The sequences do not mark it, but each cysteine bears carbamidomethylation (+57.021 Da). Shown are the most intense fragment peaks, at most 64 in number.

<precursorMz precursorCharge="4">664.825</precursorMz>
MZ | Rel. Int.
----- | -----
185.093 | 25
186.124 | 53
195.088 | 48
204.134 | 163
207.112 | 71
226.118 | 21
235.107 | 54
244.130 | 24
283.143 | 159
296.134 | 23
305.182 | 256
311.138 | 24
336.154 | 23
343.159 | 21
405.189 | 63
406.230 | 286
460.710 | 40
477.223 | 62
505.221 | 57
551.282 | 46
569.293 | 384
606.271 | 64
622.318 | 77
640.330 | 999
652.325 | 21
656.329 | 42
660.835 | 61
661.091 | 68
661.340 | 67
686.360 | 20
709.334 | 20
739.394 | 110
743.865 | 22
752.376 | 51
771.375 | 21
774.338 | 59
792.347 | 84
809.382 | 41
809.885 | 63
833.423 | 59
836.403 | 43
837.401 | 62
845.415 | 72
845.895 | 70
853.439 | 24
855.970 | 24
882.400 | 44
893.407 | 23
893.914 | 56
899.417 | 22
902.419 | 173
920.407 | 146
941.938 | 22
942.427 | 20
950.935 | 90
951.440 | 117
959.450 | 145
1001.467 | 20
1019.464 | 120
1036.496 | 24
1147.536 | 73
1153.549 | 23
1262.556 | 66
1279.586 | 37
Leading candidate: FYGHTWQVQDKIDANNVAYTTGK
Conf.: 0.99
Calculated monoisotopic mass: 2655.2718 Da
Bond coverage: 19 of 22
From protein: Gamma-butyrobetaine dioxygenase (BBOX1, O75936)
Position in protein: 176-198
Neutral mass: 2655.271 Da
Order not fixed by the main ion series: F1-Y2, G3-H4, K11-I12
Annotation: 186.124: y2-H2O | 195.088: int GH | 204.134: y2 | 207.112: int AY-CO | 235.107: int AY | 244.130: int DK | 283.143: a2 | 296.134: int GHT | 305.182: y3 | 311.138: b2 | 336.154: int AYT | 343.159: int VQD | 406.230: y4 | 460.710: b7(2+) | 477.223: a4 | 505.221: b4 | 551.282: y5-H2O | 569.293: y5 | 606.271: b5 | 622.318: y17(3+) | 640.330: y6 | 739.394: y7 | 743.865: b12-NH3(2+) | 752.376: b12(2+) | 774.338: b6-H2O | 792.347: b6 | 809.885: b13(2+) | 836.403: y8-NH3 | 837.401: b22(3+) | 845.415: b14(2+) | 853.439: y8 | 893.407: b15-H2O(2+) | 893.914: b15-NH3(2+) | 902.419: b15(2+) | 920.407: b7 | 950.935: b16-NH3(2+) | 951.440: b16-NH3(2+) isotope | 959.450: b16(2+) | 1001.467: b8-H2O | 1019.464: b8 | 1147.536: b9 | 1153.549: y11 | 1262.556: b10

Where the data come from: Sample source (organism): Homo sapiens. The sample: material: cell-derived xenograft tumor; extract: HA-agarose immunoprecipitate, tryptic digest. Enzyme: trypsin. The mass spectrometer used was Q Exactive HF, with HCD as the fragmentation method.